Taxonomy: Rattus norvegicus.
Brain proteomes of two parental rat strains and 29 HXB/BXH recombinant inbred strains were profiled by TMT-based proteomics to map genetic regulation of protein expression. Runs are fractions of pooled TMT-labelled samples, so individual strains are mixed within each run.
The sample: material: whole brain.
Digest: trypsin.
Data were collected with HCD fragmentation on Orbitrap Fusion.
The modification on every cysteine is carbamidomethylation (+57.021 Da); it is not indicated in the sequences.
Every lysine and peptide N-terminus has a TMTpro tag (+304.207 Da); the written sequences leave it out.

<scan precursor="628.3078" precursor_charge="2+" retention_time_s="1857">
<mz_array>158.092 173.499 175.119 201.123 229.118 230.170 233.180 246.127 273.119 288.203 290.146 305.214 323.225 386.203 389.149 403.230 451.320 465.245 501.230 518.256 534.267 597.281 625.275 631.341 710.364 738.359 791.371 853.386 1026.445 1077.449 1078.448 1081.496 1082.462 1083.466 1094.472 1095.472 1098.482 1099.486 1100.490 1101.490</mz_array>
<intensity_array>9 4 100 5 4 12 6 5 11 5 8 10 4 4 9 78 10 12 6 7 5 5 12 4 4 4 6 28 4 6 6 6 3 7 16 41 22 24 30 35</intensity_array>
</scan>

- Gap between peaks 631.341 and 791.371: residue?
  A difference of 160.030 is observed; it matches cysteine (C) with carbamidomethylation, residue mass 160.031.

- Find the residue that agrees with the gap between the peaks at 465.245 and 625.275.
  The difference is 160.030, which corresponds to cysteine (C) with carbamidomethylation, residue mass 160.031.

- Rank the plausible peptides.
  CCIDLDR
Reliability: very high, 99%

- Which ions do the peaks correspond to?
  158.092 → y1-NH3
175.119 → y1
201.123 → internal ID-CO
229.118 → internal ID
273.119 → y2-NH3
290.146 → y2
305.214 → intact tag
386.203 → y3-NH3
389.149 → internal CID
403.230 → y3
465.245 → b1
501.230 → y4-NH3
518.256 → y4
597.281 → a2
625.275 → b2
631.341 → y5
710.364 → a3
738.359 → b3
791.371 → y6
853.386 → b4
1081.496 → b6

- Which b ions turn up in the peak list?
  b1, b2, b3, b4 and b6.

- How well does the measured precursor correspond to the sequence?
  The deviation from the calculated m/z of 628.3083 is -0.9 ppm.